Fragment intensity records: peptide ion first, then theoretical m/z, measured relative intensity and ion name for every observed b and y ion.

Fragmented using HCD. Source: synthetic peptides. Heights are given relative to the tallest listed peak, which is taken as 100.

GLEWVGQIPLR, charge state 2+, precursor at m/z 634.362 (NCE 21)
171.113 14 b2
175.119 2 y1
300.155 18 b3
385.256 44 y3
391.748 2 y7++
484.787 13 y8++
486.235 20 b4
498.340 13 y4
549.309 14 y9++
585.303 37 b5
626.398 7 y5
642.325 3 b6
683.420 100 y6
770.383 6 b7
782.488 46 y7
883.467 16 b8
968.568 27 y8
1093.604 1 b10
1097.610 4 y9

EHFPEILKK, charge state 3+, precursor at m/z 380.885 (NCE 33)
147.113 64 y1
194.650 9 y3++
251.192 4 y4++
267.109 77 b2
275.208 60 y2
364.239 22 y6++
388.292 55 y3
414.177 100 b3
437.773 3 y7++
501.376 24 y4
511.230 9 b4
630.419 9 y5
640.273 13 b5
727.471 9 y6

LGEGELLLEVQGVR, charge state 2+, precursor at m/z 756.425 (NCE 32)
171.113 17 b2
175.119 11 y1
274.187 2 y2
300.155 28 b3
331.209 15 y3
357.177 7 b4
459.267 17 y4
486.219 14 b5
558.336 34 y5
599.304 14 b6
687.378 59 y6
712.388 7 b7
800.462 100 y7
825.472 1 b8
913.547 80 y8
1026.631 46 y9
1155.673 9 y10
1212.695 22 y11
1341.737 2 y12
1398.759 6 y13